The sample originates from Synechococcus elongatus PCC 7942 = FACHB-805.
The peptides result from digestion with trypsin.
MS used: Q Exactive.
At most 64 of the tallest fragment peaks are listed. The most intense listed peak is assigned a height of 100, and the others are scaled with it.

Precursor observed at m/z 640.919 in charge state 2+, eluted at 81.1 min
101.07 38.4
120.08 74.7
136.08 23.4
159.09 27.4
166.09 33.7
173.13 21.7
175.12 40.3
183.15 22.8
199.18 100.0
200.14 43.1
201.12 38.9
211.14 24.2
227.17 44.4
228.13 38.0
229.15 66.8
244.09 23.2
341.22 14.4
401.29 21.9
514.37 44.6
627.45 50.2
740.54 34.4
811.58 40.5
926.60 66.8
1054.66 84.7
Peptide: LLQDALLLLLR 0.99
Modifications: none | Formula: C60H109N15O15 | Monoisotopic mass: 1279.8228 Da | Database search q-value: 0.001
Peaks accounted for:
y1+ +R: 175.12
y3+ +LL: 401.29
y4+ +L: 514.37
y5+ +L: 627.45
y6+ +L: 740.54
y7+ +A: 811.58
y8+ +D: 926.60
y9+ +Q: 1054.66
b2+ +LL: 227.17
a2+: 199.18
internal-QD: 244.09
imm(Q): 101.07